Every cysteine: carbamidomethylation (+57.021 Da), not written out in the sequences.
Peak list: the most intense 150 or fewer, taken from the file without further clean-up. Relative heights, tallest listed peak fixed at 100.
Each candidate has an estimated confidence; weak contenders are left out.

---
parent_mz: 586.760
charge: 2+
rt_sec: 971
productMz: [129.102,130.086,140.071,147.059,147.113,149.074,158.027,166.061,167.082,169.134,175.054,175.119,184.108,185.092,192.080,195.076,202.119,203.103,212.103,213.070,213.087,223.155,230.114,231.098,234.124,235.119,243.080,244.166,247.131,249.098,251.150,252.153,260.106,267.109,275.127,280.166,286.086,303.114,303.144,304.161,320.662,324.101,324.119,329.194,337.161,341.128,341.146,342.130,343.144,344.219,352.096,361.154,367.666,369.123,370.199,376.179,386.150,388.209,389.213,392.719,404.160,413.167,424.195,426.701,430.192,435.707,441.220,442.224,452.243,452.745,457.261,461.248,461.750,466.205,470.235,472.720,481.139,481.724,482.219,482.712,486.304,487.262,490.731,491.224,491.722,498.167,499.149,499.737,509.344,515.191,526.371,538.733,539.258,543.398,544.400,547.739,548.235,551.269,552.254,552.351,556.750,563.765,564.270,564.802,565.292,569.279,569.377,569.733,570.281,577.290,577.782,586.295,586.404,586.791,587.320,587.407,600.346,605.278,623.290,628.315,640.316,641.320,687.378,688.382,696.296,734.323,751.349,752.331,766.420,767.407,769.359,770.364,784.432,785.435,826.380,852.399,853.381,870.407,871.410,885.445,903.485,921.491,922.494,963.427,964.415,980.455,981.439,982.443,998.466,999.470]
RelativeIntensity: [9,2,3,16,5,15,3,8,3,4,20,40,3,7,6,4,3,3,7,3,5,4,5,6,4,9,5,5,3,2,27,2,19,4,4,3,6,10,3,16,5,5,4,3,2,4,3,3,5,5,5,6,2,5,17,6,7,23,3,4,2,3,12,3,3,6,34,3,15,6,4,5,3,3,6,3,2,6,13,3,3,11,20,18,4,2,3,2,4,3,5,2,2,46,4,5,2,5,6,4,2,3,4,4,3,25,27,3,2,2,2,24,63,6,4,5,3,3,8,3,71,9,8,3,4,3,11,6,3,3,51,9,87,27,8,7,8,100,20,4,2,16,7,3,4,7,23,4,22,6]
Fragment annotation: 870.407 y7, 640.316 y5, 769.359 y6, 175.119 y1, 441.220 y3, 569.279 y4, 981.439 y8-NH3, 998.466 y8, 175.054 b1, 871.410 y7 M+1, 490.731 y8-H2O²⁺, 491.224 y8-NH3²⁺, 147.059 a1, 304.161 y2, 424.195 y3-NH3, 751.349 y6-H2O, 303.114 b2, 641.320 y5 M+1, 770.364 y6 M+1, 853.381 y7-NH3, 623.290 y5-NH3, 980.455 y8-H2O, 212.103 int. QT-H2O, 852.399 y7-H2O, 386.150 b3-H2O, 999.470 y8 M+1, 552.254 y4-NH3, 376.179 y6-H2O²⁺, 286.086 b2-NH3, 752.331 y6-NH3, 435.707 y7²⁺, 231.098 int. TE, 551.269 y4-H2O, 320.662 y5²⁺, 213.087 int. TE-H2O, 230.114 int. QT, 982.443 y8-NH3 M+1, 491.722 y8-NH3²⁺ M+1, 267.109 int. HE, 426.701 y7-H2O²⁺, 430.192 int. QTEA, 203.103 int. TE-CO, 515.191 b4-H2O, 466.205 int. EAQH, 202.119 int. QT-CO, 442.224 y3 M+1, 570.281 y4 M+1, 499.737 y8²⁺, 249.098 int. HE-H2O, 337.161 int. AQH, 404.160 b3
Likeliest peptide: (carb)-MQTEAQHER
Probability: 99%
Modified residues: carbamylation on the N-terminus; Chemical formula: C45H73N17O18S; Share of listed intensity explained: 47%; Source protein: Serine/threonine-protein kinase TAO3 (TAOK3, Q9H2K8); Location: 818-826; Taxon: Homo sapiens; Measured neutral mass: 1171.505 Da
Probable second peptide in the scan: IHHPSLPASGR (2+, m/z 586.32): 251.150 b2, 388.209 b3, 487.262 y5, 600.346 y6, 687.378 y7, 784.432 y8, 921.491 y9

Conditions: This sample is of Homo sapiens origin. Experimental condition: clinical group: histologically normal; time: adult; material: CD4+ T cells; extract: basic reversed-phase peptide fractionation; method: basic reversed-phase fractionation, LTQ Orbitrap Elite; fraction: 01. Proteolysis: trypsin. How were the ions fragmented? By HCD.